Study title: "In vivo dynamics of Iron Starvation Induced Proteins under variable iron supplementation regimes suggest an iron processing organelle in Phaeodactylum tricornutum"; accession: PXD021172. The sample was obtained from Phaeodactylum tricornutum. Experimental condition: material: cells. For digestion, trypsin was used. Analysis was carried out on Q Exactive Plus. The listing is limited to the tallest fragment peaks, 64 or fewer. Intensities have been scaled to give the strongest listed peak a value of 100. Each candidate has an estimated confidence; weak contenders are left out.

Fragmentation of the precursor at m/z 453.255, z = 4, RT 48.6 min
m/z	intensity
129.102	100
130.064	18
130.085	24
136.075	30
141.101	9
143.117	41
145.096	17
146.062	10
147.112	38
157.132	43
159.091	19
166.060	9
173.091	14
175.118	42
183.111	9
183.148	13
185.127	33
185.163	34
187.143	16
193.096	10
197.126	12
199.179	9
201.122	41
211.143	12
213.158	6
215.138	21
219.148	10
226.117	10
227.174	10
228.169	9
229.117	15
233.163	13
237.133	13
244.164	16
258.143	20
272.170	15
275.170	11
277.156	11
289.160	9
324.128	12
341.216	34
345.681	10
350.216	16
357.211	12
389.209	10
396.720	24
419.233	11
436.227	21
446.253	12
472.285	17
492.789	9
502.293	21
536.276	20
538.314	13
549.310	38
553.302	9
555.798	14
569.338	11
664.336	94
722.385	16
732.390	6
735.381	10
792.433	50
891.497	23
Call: LVHADQAAIVKDLFNR (confident)
PTMs: none; Formula: C81H132N24O23; Monoisotopic mass: 1808.9897 Da; Explained intensity: 34%; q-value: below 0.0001; Taxon: Phaeodactylum tricornutum; Precursor neutral mass: 1808.991 Da; Stretches of unproven order: L1-V2, A4-D5, A8-I9, K11-D12
Peaks accounted for: 175.118 (y1) | 185.163 (a2) | 213.158 (b2) | 289.160 (y2) | 324.128 (int HAD) | 350.216 (b3) | 357.211 (int KDL) | 396.720 (y6 2+) | 436.227 (y3) | 446.253 (y7 2+) | 536.276 (b5) | 538.314 (y9 2+) | 549.310 (y4) | 664.336 (b6) | 722.385 (y13-NH3 2+) | 792.433 (y6) | 891.497 (y7)